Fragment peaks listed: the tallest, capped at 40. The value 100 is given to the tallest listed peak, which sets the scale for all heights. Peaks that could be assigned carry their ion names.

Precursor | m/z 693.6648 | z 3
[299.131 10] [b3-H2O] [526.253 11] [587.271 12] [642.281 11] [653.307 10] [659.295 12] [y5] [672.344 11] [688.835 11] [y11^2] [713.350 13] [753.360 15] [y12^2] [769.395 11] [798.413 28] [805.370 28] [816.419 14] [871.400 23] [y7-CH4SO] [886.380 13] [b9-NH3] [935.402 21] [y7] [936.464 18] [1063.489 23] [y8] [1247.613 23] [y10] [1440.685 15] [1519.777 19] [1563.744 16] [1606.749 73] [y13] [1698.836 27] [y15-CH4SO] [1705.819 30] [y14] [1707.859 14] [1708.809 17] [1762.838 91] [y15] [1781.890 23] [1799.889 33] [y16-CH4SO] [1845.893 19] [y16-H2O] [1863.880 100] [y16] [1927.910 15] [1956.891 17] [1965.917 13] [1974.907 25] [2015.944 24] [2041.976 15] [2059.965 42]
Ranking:
* NTTGVTEEALKEFSM[Oxidation]MFK 55%
* NTTGVTEEALKEFSMM[Oxidation]FK 45%
Source protein: Spectrin alpha chain, non-erythrocytic 1 (SPTAN1, Q13813)
Position in protein: 2316-2333
Organism: Homo sapiens
Precursor neutral mass: 2077.973 Da

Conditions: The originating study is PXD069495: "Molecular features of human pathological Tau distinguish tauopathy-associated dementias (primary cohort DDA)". Sample from Homo sapiens. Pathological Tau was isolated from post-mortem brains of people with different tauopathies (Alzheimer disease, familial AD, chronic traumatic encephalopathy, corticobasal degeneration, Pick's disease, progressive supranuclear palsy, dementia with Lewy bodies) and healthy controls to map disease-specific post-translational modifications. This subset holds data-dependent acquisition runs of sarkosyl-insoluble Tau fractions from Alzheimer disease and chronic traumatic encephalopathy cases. Sample details: material: cerebral cortex; clinical group: Alzheimer disease; extract: sarkosyl-insoluble fraction. The peptides result from digestion with trypsin. Spectra were acquired on timsTOF Pro.